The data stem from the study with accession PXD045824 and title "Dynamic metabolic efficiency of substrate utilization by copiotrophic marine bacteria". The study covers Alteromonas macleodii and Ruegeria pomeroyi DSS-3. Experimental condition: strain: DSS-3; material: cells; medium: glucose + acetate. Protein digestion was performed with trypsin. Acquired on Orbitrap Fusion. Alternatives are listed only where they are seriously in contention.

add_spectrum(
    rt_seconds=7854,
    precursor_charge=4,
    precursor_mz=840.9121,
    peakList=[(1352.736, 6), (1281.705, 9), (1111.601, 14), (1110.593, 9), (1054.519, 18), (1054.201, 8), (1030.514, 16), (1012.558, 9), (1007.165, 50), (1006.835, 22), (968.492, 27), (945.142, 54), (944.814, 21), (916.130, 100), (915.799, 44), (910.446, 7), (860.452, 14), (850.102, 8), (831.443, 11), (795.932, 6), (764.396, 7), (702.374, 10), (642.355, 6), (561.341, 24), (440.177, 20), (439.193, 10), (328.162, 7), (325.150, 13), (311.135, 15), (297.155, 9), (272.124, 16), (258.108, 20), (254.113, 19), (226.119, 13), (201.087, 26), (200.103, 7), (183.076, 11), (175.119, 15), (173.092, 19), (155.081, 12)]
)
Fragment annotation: {"y25^3+ M+1": 916.130, "y26^3+ M+1": 945.142, "y28^3+ M+1": 1007.165, "y25^3+": 915.799, "y27^3+": 968.492, "b2": 201.087, "y28^3+": 1006.835, "y26^3+": 944.814, "b5-H2O": 440.177, "int(AAD)": 258.108, "b3-H2O": 254.113, "a2": 173.092, "y29^3+": 1030.514, "b3": 272.124, "y1": 175.119, "y15^2+": 860.452, "b4-H2O": 325.150, "int(PG)": 155.081, "b2-H2O": 183.076, "y9": 1012.558, "y30^3+": 1054.201, "y14^2+": 795.932}
Rank 1: EAAADASPTGAEADRIDEFAGRFPGWAELLAR [90%]
Modified residues: none; Elemental formula: C147H222N42O49; Calculated mass: 3359.6171 Da; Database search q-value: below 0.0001; Protein match: Transcriptional regulator, putative (SPO1022, Q5LUN1); Taxon: Ruegeria pomeroyi; Measured neutral mass: 3359.619 Da